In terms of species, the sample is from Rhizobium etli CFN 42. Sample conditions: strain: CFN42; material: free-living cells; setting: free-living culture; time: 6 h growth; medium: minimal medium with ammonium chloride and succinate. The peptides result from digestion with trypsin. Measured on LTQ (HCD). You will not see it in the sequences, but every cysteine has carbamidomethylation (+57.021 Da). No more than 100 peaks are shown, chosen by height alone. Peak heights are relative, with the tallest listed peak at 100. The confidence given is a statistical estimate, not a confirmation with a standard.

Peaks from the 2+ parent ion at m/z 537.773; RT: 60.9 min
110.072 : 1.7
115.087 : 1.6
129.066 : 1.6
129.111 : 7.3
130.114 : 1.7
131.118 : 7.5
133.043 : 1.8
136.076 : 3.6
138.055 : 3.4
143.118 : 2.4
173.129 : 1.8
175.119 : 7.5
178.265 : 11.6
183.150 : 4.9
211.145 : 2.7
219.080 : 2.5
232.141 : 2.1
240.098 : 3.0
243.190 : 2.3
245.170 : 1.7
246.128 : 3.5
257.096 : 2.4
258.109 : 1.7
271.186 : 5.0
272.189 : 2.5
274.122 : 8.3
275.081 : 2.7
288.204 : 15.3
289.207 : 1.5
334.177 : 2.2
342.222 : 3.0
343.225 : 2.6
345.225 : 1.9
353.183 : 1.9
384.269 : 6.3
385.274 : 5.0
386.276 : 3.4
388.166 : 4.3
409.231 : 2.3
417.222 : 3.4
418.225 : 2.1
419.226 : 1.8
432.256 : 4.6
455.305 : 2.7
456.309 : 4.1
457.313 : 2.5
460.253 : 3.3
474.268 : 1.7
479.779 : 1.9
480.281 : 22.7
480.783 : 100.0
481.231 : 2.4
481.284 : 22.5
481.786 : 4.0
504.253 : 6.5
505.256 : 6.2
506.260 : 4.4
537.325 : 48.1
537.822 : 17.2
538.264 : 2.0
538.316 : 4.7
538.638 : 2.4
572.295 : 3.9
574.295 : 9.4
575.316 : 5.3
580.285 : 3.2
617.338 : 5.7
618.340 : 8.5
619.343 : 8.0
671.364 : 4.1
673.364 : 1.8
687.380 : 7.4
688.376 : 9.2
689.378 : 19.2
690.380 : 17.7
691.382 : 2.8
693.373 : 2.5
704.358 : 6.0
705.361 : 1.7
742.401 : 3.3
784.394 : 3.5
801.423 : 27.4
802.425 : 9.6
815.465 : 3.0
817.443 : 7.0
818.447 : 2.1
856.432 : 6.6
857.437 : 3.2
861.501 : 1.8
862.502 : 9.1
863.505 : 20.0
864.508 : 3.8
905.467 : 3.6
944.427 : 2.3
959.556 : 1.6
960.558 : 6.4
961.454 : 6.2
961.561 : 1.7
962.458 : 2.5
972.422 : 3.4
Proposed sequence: LCNLNGDIR
ID confidence: very high
Monoisotopic mass: 1073.5288 Da
Backbone bonds with an ion: 7 of 8
Organism: Rhizobium etli
Observed mass: 1073.531 Da
Peaks accounted for: y1+ at 175.12; y2+ at 288.20; y4+ at 460.25; y5+ at 574.30; y6+ at 687.38; y7+ at 801.42; y8+ at 961.45; y8++ at 481.23; b2+ at 274.12; b3+ at 388.17; y7-NH3+ at 784.39; y8-NH3+ at 944.43; a2+ at 246.13; C(cam) immonium at 133.04; y2+ iso1 at 289.21; y7+ iso1 at 802.43; y8+ iso1 at 962.46
Likely interfering peptide: GIYAVYPHR, charge 2, m/z 538.29; its peaks: b3+ at 334.18; y3+ at 409.23; y4+ at 572.30; y5+ at 671.36; y6+ at 742.40; y7+ at 905.47